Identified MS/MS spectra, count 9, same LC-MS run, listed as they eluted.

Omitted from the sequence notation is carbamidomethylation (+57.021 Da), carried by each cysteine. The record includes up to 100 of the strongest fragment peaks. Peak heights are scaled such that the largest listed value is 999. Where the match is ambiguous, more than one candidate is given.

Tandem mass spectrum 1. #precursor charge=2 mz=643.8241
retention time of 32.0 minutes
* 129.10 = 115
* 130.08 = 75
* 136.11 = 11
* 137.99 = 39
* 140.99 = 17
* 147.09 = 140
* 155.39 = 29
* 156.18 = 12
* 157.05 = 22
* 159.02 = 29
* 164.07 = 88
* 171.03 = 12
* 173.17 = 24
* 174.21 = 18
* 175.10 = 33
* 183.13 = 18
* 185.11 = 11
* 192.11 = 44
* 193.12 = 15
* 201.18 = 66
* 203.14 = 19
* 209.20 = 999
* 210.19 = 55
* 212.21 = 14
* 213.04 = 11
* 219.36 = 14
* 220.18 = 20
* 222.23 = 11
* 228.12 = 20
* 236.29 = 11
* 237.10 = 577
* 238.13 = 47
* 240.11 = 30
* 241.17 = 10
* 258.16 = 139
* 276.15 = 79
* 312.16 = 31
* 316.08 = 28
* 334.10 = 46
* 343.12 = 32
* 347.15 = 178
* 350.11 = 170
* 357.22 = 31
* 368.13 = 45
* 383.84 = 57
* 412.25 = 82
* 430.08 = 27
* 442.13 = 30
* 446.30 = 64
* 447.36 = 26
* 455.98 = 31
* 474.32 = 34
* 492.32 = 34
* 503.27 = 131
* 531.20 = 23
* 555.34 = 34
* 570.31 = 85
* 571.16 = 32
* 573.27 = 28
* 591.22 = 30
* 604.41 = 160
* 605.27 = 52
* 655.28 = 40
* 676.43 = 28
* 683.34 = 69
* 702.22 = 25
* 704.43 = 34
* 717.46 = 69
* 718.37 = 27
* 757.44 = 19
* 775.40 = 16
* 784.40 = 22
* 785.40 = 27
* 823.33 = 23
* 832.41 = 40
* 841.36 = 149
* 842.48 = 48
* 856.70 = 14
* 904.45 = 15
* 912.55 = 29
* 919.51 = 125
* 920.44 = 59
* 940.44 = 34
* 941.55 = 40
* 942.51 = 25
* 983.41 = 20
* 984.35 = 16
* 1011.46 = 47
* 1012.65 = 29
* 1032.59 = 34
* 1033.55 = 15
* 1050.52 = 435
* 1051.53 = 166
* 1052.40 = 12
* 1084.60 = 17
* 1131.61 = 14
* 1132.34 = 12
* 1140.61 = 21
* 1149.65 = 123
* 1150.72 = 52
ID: HVMSDITGVAEK (high)
Elemental formula: C54H91N15O19S | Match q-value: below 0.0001 | Precursor neutral mass: 1285.634 Da
Fragment ions: 147.09 -> y1 | 276.15 -> y2 | 347.15 -> y3 | 446.30 -> y4 | 503.27 -> y5 | 604.41 -> y6 | 717.46 -> y7 | 832.41 -> y8 | 919.51 -> y9 | 1050.52 -> y10 | 1149.65 -> y11 | 237.10 -> b2 | 368.13 -> b3 | 570.31 -> b5 | 683.34 -> b6 | 784.40 -> b7 | 841.36 -> b8 | 940.44 -> b9 | 1011.46 -> b10 | 1140.61 -> b11 | 129.10 -> y1-H2O | 258.16 -> y2-H2O | 1032.59 -> y10-H2O | 350.11 -> b3-H2O | 823.33 -> b8-H2O | 412.25 -> b8-H2O^2 | 209.20 -> a2 | 447.36 -> y4 13C | 571.16 -> b5 13C | 605.27 -> y6 13C | 718.37 -> y7 13C | 842.48 -> b8 13C | 920.44 -> y9 13C | 1012.65 -> b10 13C | 1051.53 -> y10 13C | 1150.72 -> y11 13C

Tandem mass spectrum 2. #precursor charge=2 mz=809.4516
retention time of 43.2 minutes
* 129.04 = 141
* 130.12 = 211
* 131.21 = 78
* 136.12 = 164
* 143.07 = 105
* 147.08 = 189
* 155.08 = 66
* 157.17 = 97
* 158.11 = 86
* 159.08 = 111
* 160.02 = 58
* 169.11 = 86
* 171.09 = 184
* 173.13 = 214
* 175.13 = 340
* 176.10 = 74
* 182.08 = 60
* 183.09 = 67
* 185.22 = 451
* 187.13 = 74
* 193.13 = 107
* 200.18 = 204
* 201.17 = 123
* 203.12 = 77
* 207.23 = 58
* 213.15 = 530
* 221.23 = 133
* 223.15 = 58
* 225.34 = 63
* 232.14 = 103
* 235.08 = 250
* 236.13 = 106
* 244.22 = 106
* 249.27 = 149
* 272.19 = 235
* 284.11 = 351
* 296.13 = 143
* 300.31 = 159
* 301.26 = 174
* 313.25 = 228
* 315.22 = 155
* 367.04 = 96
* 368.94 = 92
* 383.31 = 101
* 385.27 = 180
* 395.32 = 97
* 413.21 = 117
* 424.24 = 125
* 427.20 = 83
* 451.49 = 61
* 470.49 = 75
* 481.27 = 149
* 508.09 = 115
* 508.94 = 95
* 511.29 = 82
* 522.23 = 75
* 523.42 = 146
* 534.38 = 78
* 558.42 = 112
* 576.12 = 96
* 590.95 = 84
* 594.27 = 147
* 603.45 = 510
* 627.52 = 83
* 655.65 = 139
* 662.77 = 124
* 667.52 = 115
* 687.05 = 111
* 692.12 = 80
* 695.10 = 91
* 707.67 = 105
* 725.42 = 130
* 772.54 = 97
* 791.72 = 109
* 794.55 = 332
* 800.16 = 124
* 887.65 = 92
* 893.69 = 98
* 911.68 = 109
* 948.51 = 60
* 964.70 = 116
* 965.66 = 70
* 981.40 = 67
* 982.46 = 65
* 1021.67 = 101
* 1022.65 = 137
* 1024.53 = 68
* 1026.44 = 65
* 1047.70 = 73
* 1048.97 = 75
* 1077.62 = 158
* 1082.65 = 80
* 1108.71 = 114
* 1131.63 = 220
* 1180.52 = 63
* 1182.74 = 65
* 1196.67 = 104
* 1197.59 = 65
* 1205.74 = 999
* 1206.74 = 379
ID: LVAEPSGAVSLAGYRK (high)
Elemental formula: C72H120N20O22 | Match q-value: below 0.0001 | Precursor neutral mass: 1616.889 Da
Fragment ions: 147.08 -> y1 | 523.42 -> y4 | 594.27 -> y5 | 794.55 -> y7 | 893.69 -> y8 | 964.70 -> y9 | 1021.67 -> y10 | 511.29 -> y10^2 | 1108.71 -> y11 | 1205.74 -> y12 | 603.45 -> y12^2 | 213.15 -> b2 | 284.11 -> b3 | 413.21 -> b4 | 725.42 -> b8 | 1024.53 -> b11 | 129.04 -> y1-H2O | 130.12 -> y1-NH3 | 395.32 -> b4-H2O | 1077.62 -> b12-H2O | 185.22 -> a2 | 385.27 -> a4 | 136.12 -> imm Y | 965.66 -> y9 13C | 1206.74 -> y12 13C

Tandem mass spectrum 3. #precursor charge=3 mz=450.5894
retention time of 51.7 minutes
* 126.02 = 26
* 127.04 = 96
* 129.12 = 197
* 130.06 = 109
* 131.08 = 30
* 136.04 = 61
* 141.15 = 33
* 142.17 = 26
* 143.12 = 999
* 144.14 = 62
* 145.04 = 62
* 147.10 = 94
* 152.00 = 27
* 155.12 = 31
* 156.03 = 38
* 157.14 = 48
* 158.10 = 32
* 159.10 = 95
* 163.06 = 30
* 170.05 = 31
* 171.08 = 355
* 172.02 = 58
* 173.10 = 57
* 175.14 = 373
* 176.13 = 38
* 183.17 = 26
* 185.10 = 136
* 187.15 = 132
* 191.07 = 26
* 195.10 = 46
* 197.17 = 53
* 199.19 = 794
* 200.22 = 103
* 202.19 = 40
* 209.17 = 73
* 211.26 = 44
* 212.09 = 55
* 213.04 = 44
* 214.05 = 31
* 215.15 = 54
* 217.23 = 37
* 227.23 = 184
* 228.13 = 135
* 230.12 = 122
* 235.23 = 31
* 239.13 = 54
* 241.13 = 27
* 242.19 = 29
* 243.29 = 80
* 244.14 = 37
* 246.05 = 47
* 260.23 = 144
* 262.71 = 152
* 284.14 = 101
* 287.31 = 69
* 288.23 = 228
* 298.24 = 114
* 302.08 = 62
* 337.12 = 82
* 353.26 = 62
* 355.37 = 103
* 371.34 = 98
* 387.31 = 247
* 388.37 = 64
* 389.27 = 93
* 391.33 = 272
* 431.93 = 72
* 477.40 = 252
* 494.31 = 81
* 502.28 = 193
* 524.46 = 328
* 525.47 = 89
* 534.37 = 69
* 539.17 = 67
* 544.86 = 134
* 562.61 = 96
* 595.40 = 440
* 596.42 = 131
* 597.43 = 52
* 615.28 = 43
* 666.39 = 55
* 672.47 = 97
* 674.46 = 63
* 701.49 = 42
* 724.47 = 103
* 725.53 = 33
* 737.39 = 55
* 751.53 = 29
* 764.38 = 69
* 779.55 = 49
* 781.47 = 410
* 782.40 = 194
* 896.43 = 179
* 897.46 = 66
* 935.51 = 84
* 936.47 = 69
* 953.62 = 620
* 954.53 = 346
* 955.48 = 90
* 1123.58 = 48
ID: ILGLGDGEAHVIR (high)
Elemental formula: C59H100N18O18 | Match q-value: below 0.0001 | Precursor neutral mass: 1348.746 Da
Fragment ions: 175.14 -> y1 | 288.23 -> y2 | 387.31 -> y3 | 524.46 -> y4 | 262.71 -> y4^2 | 595.40 -> y5 | 298.24 -> y5^2 | 724.47 -> y6 | 781.47 -> y7 | 391.33 -> y7^2 | 896.43 -> y8 | 953.62 -> y9 | 477.40 -> y9^2 | 1123.58 -> y11 | 562.61 -> y11^2 | 227.23 -> b2 | 284.14 -> b3 | 157.14 -> y1-H2O | 209.17 -> b2-H2O | 737.39 -> b8-H2O | 199.19 -> a2 | 935.51 -> y9-H2O or a10 | 388.37 -> y3 13C | 525.47 -> y4 13C | 596.42 -> y5 13C | 725.53 -> y6 13C | 782.40 -> y7 13C | 897.46 -> y8 13C | 954.53 -> y9 13C

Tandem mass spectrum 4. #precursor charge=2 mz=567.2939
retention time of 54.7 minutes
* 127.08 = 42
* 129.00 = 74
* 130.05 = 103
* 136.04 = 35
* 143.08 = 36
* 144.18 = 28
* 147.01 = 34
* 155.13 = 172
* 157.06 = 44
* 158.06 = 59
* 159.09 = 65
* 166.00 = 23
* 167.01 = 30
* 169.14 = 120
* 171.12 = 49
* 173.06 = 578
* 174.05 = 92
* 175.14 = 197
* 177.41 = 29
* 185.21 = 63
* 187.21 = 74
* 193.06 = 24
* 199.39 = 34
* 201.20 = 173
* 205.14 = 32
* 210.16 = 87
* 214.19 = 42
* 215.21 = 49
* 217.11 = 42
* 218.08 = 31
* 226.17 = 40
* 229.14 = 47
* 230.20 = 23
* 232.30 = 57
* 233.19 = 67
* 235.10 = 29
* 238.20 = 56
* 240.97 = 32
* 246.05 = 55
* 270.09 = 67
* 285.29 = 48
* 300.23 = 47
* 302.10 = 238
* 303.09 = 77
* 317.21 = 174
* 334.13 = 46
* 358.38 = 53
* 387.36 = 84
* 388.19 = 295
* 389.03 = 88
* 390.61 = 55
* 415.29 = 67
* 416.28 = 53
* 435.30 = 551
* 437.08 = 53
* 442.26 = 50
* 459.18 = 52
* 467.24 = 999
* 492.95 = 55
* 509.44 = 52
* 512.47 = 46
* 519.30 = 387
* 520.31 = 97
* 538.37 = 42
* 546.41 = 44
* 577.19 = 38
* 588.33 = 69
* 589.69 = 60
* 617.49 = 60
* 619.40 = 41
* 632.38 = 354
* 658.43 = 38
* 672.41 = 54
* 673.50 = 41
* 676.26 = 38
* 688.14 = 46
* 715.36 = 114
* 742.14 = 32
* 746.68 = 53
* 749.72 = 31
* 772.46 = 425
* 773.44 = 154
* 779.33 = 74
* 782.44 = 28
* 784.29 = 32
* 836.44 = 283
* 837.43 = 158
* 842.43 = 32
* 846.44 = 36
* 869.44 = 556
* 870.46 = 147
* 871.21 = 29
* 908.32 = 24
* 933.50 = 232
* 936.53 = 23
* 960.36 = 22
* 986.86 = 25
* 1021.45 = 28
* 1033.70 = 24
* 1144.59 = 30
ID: SIPGM[Oxidation]LMAAAR (high)
Elemental formula: C47H84N14O14S2 | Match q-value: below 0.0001 | Precursor neutral mass: 1132.573 Da
Fragment ions: 175.14 -> y1 | 317.21 -> y3 | 388.19 -> y4 | 519.30 -> y5 | 632.38 -> y6 | 779.33 -> y7 | 836.44 -> y8 | 933.50 -> y9 | 467.24 -> y9^2 | 201.20 -> b2 | 229.14 -> y2-NH3 | 300.23 -> y3-NH3 | 173.06 -> a2 | 389.03 -> y4 13C | 520.31 -> y5 13C | 837.43 -> y8 13C

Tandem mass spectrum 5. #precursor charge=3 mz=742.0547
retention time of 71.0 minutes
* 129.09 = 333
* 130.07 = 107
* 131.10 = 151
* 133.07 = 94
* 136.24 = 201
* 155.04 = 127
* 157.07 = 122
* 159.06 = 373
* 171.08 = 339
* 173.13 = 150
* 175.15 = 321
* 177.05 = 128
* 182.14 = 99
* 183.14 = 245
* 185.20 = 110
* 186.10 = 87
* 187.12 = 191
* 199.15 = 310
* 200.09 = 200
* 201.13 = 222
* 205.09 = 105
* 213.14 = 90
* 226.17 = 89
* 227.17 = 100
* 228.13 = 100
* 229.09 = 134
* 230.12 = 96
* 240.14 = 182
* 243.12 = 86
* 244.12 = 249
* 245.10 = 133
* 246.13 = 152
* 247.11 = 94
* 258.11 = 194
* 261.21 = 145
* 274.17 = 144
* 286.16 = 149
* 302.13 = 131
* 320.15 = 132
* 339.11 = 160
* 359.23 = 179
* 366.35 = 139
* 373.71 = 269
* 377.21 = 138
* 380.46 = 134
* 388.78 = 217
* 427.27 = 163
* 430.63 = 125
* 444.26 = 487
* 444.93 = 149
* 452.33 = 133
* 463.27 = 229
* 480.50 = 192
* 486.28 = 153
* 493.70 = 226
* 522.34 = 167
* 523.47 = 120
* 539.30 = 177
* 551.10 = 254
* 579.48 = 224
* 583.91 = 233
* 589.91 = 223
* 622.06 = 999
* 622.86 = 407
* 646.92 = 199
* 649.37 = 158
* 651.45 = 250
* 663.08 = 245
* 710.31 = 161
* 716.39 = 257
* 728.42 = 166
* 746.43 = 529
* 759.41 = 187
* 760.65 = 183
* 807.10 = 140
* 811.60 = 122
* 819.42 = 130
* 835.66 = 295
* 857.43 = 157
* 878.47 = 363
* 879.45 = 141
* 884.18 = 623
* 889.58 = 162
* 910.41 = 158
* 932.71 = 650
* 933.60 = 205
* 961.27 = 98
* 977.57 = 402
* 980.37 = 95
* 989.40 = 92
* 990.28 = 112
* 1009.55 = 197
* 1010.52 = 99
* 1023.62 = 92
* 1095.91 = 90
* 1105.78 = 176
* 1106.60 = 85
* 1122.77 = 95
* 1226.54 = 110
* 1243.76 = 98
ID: VTGFYKDVVLLDQPSVSDNK (high)
Elemental formula: C100H158N24O33 | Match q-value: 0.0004 | Precursor neutral mass: 2223.142 Da
Fragment ions: 261.21 -> y2 | 463.27 -> y4 | 649.37 -> y6 | 746.43 -> y7 | 989.40 -> y9 | 201.13 -> b2 | 258.11 -> b3 | 1009.55 -> b9 | 1122.77 -> b10 | 129.09 -> y1-H2O | 243.12 -> y2-H2O | 857.43 -> y8-NH3 | 183.14 -> b2-H2O | 240.14 -> b3-H2O | 173.13 -> a2 | 910.41 -> b8 or y16^2 | 136.24 -> imm Y | 1010.52 -> b9 13C

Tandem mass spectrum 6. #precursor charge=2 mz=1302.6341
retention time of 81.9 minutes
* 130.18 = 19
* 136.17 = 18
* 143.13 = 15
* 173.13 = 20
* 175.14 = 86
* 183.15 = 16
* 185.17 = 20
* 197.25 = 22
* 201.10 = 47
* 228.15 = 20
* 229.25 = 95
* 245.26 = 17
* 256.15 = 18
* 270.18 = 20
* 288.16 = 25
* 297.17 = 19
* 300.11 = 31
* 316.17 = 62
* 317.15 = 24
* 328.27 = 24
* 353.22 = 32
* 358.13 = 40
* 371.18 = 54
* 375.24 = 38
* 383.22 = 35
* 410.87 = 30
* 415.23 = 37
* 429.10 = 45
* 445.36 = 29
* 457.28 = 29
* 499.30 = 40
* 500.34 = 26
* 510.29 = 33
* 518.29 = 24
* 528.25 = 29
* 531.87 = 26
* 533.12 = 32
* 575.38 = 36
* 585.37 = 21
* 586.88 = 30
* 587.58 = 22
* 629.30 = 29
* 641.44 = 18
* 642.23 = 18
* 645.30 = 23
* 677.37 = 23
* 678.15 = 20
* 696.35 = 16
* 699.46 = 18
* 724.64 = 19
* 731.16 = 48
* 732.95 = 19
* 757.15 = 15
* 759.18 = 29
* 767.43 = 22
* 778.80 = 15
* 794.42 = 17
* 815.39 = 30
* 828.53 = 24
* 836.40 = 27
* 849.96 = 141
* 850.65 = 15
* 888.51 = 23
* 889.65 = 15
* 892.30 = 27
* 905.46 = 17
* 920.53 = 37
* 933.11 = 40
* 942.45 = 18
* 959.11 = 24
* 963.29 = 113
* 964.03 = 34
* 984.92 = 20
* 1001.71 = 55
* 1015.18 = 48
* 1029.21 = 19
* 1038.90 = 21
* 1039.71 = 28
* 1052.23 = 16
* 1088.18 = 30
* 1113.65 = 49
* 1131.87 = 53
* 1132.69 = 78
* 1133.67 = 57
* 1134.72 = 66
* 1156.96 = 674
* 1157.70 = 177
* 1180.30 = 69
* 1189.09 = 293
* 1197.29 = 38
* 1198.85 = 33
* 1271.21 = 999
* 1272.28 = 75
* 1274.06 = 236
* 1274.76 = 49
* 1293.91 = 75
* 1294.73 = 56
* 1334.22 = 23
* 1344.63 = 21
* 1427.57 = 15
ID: IDAPYVRPGLDDDAM[Oxidation]AALEAESLR (fairly high)
Elemental formula: C111H178N30O40S | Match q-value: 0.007 | Precursor neutral mass: 2603.254 Da
Fragment ions: 175.14 -> y1 | 288.16 -> y2 | 375.24 -> y3 | 575.38 -> y5 | 888.51 -> y8 | 229.25 -> b2 | 300.11 -> b3 | 815.39 -> b7 | 270.18 -> y2-H2O | 358.13 -> y3-NH3 | 849.96 -> b16-H2O^2 | 201.10 -> a2 | 889.65 -> y8 13C

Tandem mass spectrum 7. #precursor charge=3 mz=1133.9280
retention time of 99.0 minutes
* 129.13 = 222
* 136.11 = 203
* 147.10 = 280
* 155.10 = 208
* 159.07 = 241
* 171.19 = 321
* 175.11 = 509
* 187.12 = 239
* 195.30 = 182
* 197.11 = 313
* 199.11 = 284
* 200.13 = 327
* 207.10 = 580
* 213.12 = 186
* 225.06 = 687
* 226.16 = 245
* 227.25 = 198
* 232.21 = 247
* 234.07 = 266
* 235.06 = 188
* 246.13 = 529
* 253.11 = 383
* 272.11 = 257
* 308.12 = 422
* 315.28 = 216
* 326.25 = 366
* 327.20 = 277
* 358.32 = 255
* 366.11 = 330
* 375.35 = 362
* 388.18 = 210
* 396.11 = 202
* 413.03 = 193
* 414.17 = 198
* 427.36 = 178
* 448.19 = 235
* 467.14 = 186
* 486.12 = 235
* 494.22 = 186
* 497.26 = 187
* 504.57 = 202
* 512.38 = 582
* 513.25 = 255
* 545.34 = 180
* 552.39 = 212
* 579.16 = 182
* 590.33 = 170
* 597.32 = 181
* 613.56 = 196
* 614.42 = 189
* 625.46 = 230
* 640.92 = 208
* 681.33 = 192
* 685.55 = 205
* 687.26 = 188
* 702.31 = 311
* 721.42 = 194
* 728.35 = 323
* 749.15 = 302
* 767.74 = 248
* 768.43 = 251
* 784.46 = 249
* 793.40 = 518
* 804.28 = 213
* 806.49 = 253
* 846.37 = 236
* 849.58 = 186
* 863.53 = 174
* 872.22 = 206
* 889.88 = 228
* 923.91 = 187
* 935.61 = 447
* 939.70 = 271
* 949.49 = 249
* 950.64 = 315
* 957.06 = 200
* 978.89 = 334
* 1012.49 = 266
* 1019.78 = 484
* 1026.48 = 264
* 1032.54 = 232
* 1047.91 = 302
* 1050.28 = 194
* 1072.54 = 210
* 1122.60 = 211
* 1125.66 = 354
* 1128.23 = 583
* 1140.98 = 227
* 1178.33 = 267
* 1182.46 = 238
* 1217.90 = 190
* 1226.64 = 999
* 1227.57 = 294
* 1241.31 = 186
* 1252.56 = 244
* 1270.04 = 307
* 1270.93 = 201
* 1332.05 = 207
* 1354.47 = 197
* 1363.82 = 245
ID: HSTPGVGLISPPPHHDIYSIEDLAQLIHDLK (fairly high)
Elemental formula: C154H239N41O46 | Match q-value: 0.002 | Precursor neutral mass: 3398.762 Da
Fragment ions: 147.10 -> y1 | 375.35 -> y3 | 512.38 -> y4 | 625.46 -> y5 | 1270.04 -> y22^2 | 225.06 -> b2 | 326.25 -> b3 | 872.22 -> b17^2 | 1332.05 -> b25^2 | 1047.91 -> b29^3 | 358.32 -> y3-NH3 | 849.58 -> y7-NH3 | 1125.66 -> b12-H2O | 749.15 -> b15-H2O^2 | 806.49 -> b16-H2O^2 | 197.11 -> a2 | 1128.23 -> precursor-H2O^3 | 136.11 -> imm Y | 513.25 -> y4 13C

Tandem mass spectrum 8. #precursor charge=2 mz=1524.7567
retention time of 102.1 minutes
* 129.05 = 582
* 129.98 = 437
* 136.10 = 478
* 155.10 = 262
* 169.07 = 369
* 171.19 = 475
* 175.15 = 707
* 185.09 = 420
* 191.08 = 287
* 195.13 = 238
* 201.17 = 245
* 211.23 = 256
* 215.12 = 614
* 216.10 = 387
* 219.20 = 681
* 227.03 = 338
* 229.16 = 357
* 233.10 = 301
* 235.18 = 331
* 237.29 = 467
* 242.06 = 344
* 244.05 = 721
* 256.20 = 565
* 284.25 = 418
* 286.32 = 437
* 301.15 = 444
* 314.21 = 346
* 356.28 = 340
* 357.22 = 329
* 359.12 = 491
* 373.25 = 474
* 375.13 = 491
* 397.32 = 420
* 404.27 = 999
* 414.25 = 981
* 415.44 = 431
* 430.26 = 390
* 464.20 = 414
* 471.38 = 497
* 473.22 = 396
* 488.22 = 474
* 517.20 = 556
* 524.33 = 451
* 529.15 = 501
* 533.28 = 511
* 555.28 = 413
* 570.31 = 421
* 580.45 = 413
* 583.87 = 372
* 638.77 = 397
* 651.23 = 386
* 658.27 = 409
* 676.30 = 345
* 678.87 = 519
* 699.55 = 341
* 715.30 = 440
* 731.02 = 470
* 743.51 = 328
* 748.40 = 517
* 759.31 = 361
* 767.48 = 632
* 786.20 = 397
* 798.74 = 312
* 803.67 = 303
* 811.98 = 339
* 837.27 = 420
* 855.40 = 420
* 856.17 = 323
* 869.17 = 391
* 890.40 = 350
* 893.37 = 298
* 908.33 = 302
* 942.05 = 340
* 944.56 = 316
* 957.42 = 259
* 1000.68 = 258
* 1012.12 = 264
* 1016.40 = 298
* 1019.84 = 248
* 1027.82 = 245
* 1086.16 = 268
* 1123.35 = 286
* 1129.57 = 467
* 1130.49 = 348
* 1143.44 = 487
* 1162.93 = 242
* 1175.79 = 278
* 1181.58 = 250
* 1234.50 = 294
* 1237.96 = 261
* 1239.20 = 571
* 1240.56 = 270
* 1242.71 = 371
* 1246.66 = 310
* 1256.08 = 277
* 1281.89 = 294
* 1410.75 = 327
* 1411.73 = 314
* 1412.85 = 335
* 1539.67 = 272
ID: AFVDSTYPTGWSPTGAPAVQANAELLSAAR (fairly high)
Elemental formula: C136H206N36O44 | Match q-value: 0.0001 | Precursor neutral mass: 3047.499 Da
Fragment ions: 175.15 -> y1 | 404.27 -> y4 | 517.20 -> y5 | 759.31 -> y7 | 944.56 -> y9 | 1143.44 -> y11 | 1242.71 -> y12 | 1410.75 -> y14 | 869.17 -> y18^2 | 219.20 -> b2 | 1256.08 -> y25-H2O^2 | 201.17 -> b2-H2O | 191.08 -> a2 | 1539.67 -> a15 | 136.10 -> imm Y | 1411.73 -> y14 13C

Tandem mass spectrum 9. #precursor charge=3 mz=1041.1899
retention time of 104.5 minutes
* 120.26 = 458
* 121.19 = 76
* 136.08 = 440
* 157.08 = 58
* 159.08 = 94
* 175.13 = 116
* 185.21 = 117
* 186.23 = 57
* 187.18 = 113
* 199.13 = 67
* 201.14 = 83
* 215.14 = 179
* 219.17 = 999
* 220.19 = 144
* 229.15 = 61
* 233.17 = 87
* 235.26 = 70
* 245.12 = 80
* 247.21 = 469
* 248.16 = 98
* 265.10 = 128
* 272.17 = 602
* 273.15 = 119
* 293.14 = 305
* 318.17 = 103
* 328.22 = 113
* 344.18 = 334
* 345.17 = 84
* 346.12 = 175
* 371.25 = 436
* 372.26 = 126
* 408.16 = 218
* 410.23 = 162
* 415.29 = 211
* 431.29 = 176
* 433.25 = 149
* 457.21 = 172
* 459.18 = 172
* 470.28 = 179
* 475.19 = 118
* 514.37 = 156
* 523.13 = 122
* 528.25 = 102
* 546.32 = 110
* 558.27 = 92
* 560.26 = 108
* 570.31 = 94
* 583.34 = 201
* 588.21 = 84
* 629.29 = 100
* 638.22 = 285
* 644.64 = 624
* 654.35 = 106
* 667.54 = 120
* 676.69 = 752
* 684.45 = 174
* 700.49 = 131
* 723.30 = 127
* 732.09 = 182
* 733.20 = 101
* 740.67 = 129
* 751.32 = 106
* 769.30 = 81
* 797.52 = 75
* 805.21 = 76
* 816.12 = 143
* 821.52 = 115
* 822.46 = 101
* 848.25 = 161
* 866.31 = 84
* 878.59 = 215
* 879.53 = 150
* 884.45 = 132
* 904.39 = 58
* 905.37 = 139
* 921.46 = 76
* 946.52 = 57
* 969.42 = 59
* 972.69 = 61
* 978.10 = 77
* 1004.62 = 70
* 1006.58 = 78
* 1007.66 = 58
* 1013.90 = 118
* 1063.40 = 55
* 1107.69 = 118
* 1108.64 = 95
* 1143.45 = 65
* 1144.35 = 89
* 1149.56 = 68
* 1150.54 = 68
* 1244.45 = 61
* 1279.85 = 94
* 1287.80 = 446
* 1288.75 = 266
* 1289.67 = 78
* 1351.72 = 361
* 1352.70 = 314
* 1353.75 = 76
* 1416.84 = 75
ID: FVYEDDDIVAFLTIEPM[Oxidation]TQGHTLVVPR (high)
Elemental formula: C142H217N33O44S | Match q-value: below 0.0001 | Precursor neutral mass: 3120.548 Da
Fragment ions: 175.13 -> y1 | 272.17 -> y2 | 371.25 -> y3 | 470.28 -> y4 | 583.34 -> y5 | 684.45 -> y6 | 821.52 -> y7 | 878.59 -> y8 | 1006.58 -> y9 | 1107.69 -> y10 | 1351.72 -> y12 | 797.52 -> y14^2 | 848.25 -> y15^2 | 904.39 -> y16^2 | 978.10 -> y17^2 | 1063.40 -> y19^2 | 247.21 -> b2 | 410.23 -> b3 | 654.35 -> b5 | 769.30 -> b6 | 884.45 -> b7 | 157.08 -> y1-H2O | 1004.62 -> y18-H2O^2 | 229.15 -> b2-H2O | 751.32 -> b6-H2O | 866.31 -> b7-H2O | 1149.56 -> b10-H2O | 1416.84 -> b25-H2O^2 | 219.17 -> a2 | 120.26 -> imm F | 136.08 -> imm Y | 372.26 -> y3 13C | 879.53 -> y8 13C | 1007.66 -> y9 13C | 1108.64 -> y10 13C | 1352.70 -> y12 13C

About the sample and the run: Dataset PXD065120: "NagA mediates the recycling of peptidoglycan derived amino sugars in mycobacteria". Organism: Mycolicibacterium smegmatis. Recorded for this sample: material: whole cells; medium: Middlebrook 7H9; time: mid-exponential phase (OD600 0.8); genotype: wild type. The proteins were cleaved with trypsin. Mass spectrometer: Orbitrap Fusion. Fragment masses are of low resolution, good to about 0.5 m/z.